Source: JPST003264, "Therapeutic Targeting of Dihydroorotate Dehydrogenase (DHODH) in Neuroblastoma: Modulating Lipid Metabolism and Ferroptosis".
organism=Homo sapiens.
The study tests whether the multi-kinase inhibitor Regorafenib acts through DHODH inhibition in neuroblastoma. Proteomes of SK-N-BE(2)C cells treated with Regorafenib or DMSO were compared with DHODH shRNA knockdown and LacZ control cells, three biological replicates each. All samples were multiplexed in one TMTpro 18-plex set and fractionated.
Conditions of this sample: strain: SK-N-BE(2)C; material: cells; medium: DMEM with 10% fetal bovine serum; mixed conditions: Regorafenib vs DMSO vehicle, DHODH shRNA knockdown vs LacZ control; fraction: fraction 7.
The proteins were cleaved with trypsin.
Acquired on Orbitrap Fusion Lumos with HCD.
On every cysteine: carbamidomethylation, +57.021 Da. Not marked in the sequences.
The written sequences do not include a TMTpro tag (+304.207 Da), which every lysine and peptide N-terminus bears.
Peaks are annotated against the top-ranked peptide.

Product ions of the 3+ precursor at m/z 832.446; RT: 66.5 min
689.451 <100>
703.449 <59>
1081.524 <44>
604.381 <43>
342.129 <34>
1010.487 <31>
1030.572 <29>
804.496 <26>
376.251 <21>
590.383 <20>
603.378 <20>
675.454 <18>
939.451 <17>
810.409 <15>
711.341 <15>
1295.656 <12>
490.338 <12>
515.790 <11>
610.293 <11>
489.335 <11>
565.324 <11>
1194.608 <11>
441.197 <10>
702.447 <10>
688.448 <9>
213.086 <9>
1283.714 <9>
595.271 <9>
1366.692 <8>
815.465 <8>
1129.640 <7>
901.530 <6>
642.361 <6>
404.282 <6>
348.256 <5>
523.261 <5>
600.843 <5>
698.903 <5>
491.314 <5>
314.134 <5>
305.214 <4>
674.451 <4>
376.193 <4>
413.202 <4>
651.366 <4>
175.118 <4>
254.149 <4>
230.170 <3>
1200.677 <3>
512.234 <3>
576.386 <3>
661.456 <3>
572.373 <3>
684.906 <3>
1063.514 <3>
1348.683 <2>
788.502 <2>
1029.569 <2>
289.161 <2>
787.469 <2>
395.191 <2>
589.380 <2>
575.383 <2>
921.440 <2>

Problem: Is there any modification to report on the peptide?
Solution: No, there is none to report.

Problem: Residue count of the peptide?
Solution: The peptide is 21 residues long.

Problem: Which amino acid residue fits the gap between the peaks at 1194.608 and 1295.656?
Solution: The spacing comes out at 101.048. That corresponds to threonine (T), residue mass 101.048.

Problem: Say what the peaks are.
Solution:
  175.118 y1 +R
  289.161 y2 +N
  376.193 y3 +S
  523.261 y4 +F
  610.293 y5 +S
  711.341 y6 +T
  810.409 y7 +V
  939.451 y8 +E
  1010.487 y9 +A
  1081.524 y10 +A
  1194.608 y11 +I
  1295.656 y12 +T
  1366.692 y13 +A
  404.282 b1 +V
  491.314 b2 +S
  590.383 b3 +V
  689.451 b4 +V
  901.530 b6 +PD
  1030.572 b7 +E
  1129.640 b8 +V
  1200.677 b9 +A
  921.440 y8-H2O
  1063.514 y10-H2O
  1348.683 y13-H2O
  572.373 b3-H2O
  1283.714 b10-H2O
  661.456 a4
  213.086 internal PD
  342.129 internal PDE
  441.197 internal VPDE
  512.234 internal PDEVA
  305.214 intact tag

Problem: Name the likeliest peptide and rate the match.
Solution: VSVVPDEVATIAAEVTSFSNR (0.99)